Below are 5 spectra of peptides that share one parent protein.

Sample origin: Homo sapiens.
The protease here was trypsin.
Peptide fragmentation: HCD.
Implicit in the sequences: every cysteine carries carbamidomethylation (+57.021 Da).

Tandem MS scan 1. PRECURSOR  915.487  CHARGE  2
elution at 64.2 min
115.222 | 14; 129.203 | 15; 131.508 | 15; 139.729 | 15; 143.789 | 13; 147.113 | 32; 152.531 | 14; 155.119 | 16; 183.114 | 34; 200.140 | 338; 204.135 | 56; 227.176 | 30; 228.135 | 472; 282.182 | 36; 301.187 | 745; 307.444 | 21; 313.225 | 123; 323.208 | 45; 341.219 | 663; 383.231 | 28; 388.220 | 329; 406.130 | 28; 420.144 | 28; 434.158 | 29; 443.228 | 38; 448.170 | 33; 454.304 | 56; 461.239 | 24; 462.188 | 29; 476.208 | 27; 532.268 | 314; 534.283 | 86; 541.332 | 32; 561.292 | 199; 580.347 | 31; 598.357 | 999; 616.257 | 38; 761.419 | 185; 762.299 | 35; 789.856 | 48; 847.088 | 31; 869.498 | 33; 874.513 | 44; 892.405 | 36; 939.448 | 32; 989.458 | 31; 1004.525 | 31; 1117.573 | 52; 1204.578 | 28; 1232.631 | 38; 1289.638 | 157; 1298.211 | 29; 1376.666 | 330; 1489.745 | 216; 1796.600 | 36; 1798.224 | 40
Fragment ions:
147.113,y1
200.140,a2
204.135,y2
227.176,int(LL)
228.135,b2
301.187,y3
313.225,a3
323.208,b3-H2O
341.219,b3
388.220,y4
454.304,b4
461.239,int(YPLS)
541.332,b5
580.347,b6-H2O
598.357,b6
761.419,y7
874.513,y8
939.448,b9-NH3
1289.638,y12
1376.666,y13
1489.745,y14
Likeliest peptide: NLLLSGDNELYPLSPGK (prob. 99%)

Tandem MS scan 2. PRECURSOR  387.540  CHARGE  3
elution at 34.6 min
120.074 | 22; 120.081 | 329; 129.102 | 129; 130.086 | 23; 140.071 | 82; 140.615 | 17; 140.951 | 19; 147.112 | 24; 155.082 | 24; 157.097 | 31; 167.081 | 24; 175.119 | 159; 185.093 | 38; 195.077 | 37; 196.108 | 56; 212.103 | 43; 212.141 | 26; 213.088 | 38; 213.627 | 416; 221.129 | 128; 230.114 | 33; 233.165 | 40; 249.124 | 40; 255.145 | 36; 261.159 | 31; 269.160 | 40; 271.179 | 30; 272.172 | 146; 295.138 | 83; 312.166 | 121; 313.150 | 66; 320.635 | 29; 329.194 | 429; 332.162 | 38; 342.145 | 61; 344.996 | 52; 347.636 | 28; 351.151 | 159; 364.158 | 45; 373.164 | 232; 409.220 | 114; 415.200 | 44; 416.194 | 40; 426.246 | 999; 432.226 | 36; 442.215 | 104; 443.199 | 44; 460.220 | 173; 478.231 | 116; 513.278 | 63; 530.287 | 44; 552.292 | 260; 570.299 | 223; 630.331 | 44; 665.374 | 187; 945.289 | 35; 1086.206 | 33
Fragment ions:
120.081,imm. F
155.082,int(PG)
157.097,int(SP-CO)
167.081,int(SP-H2O)
175.119,y1
185.093,int(SP)
212.103,b2-H2O
213.088,b2-NH3
213.627,y4++
221.129,int(TF-CO)
230.114,b2
233.165,int(FL-CO)
249.124,int(TF)
255.145,y2-NH3
261.159,int(FL)
272.172,y2
312.166,y3-NH3
313.150,b3-H2O
329.194,y3
409.220,y4-NH3
426.246,y4
460.220,b4-H2O
478.231,b4
513.278,y5
552.292,y6-H2O
570.299,y6
630.331,b6-H2O
665.374,y7-H2O
Likeliest peptide: QTTFLGSPGPR (prob. 99%)

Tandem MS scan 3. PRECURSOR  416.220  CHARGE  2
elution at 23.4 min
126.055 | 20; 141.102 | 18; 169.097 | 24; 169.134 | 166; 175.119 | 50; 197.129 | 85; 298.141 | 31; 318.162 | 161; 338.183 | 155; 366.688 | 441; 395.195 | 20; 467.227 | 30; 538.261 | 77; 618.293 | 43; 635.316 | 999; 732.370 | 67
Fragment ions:
141.102,int(PA-CO)
169.097,int(PA)
169.134,a2
175.119,y1
197.129,b2
298.141,int(PAE)
318.162,y5++
338.183,y2
366.688,y6++
395.195,int(PPAE)
467.227,y3
538.261,y4
618.293,y5-NH3
635.316,y5
732.370,y6
Likeliest peptide: VPPAEYR (prob. 90%)

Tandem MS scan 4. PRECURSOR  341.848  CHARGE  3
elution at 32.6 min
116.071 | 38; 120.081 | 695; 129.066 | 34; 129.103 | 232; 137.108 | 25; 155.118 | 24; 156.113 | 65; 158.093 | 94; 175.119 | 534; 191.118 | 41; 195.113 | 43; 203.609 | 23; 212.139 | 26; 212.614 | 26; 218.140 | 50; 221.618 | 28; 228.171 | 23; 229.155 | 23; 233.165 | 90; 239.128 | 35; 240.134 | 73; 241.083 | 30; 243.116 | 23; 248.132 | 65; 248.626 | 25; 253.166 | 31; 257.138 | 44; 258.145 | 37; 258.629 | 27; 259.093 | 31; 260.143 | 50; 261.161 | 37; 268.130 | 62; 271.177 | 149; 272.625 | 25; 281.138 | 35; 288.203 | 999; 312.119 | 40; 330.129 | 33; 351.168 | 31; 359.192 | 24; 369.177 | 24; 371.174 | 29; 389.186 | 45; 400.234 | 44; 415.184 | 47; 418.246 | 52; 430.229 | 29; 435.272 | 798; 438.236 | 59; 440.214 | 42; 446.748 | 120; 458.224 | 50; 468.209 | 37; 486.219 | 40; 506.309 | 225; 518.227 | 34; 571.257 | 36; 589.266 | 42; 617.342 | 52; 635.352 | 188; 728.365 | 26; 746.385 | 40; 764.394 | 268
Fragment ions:
120.081,imm. F
158.093,y1-NH3
175.119,y1
218.140,y3++
233.165,int(FL-CO)
240.134,int(KE-H2O)
241.083,int(EE-H2O)
243.116,b2-NH3
258.145,int(KE)
259.093,int(EE)
260.143,b2
261.161,int(FL)
271.177,y2-NH3
288.203,y2
312.119,int(EEA-H2O)
330.129,int(EEA)
371.174,b3-H2O
389.186,b3
418.246,y3-NH3
435.272,y3
438.236,y7-NH3++
446.748,y7++
458.224,int(KEEA)
506.309,y4
518.227,b4
571.257,b5-H2O
589.266,b5
617.342,y5-H2O
635.352,y5
746.385,y6-H2O
764.394,y6
Likeliest peptide: MKEEAFLR (prob. 99%)

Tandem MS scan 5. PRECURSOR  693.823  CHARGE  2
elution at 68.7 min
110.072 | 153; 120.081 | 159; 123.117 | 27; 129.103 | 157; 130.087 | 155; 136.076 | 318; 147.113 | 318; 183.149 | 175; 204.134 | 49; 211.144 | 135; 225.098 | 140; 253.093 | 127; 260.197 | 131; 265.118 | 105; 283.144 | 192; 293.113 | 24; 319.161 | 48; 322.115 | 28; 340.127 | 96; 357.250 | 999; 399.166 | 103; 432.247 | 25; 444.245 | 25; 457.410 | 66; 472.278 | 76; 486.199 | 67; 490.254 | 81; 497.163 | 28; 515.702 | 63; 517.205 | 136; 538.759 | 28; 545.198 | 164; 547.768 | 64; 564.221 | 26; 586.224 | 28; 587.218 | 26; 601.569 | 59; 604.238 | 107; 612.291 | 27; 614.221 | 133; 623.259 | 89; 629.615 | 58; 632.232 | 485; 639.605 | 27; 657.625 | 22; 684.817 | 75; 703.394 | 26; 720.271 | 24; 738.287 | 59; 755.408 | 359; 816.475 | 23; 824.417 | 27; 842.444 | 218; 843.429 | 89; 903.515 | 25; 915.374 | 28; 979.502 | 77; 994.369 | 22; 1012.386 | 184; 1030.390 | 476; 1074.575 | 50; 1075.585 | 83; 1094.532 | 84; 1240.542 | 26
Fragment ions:
110.072,imm. H
129.103,y1-H2O
130.087,y1-NH3
136.076,imm. Y
147.113,y1
183.149,int(PL-CO)
211.144,int(PL)
225.098,int(HS)
253.093,int(DH)
260.197,y2
265.118,a2
293.113,b2
322.115,int(DHS-H2O)
340.127,int(DHS)
357.250,y3
399.166,int(PWD)
472.278,y4
486.199,int(SPWD)
490.254,y8++
515.702,b8++
517.205,a4
538.759,y9-H2O++
545.198,b4
547.768,y9++
564.221,b9++
604.238,a5
612.291,y10++
614.221,b5-H2O
632.232,b5
684.817,p-H2O++
755.408,y6
842.444,y7
915.374,b7
979.502,y8
1012.386,b8-H2O
1030.390,b8
1094.532,y9
1240.542,b10
Likeliest peptide: YEDHSPWDPLK (prob. 99%)

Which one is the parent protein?
Oxysterol-binding protein-related protein 5 (OSBPL5, Q9H0X9).

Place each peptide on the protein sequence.
MKEEAFLR (1-8), NLLLSGDNELYPLSPGK (31-47), VPPAEYR (71-77), YEDHSPWDPLK (709-719), QTTFLGSPGPR (741-751).

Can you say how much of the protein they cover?
Out of 879 residues, 54; that is 6%.